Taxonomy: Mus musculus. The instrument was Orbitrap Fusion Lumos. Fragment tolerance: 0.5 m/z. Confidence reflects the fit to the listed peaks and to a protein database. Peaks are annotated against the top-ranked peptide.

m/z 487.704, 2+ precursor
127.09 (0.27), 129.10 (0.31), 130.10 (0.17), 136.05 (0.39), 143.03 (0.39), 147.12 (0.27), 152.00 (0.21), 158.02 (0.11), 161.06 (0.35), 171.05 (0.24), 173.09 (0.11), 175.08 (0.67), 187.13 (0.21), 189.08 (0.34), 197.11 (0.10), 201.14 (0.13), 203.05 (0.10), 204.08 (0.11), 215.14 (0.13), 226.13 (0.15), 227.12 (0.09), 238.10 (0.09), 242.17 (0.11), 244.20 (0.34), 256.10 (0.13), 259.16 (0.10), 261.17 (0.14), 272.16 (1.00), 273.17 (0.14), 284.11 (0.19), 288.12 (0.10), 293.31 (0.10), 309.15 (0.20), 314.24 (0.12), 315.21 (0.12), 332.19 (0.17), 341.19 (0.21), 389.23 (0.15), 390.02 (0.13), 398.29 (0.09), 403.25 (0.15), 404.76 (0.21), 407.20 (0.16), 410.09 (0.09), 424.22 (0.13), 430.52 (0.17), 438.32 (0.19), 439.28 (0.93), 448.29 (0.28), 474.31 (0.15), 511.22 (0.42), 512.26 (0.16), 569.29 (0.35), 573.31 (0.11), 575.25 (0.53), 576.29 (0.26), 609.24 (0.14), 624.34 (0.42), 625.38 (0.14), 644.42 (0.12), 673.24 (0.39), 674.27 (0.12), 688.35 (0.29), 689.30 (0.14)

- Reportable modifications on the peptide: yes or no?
  Yes, the peptide has oxidation on M5 and phosphorylation on S6.

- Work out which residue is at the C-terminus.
  Residue: arginine (R).

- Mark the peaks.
  161.06 (a2) | 171.05 (b2-H2O) | 175.08 (y1) | 189.08 (b2) | 272.16 (y2) | 284.11 (b3-H2O) | 341.19 (y3-H3PO4) | 389.23 (b4) | 575.25 (y5-H3PO4) | 576.29 (y5-H3PO4 13C) | 673.24 (y5) | 674.27 (y5 13C) | 688.35 (y6-H3PO4) | 689.30 (y6-H3PO4 13C)

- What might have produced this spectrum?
  STLSM(ox)S(ph)PR, probability 98%

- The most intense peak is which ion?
  At m/z 272.16: y2, corresponding to the last 2 residues (PR), charge 1+.

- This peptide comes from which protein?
  Protein phosphatase 1 regulatory subunit 1A (Ppp1r1a, Q9ERT9), residues 62 to 69.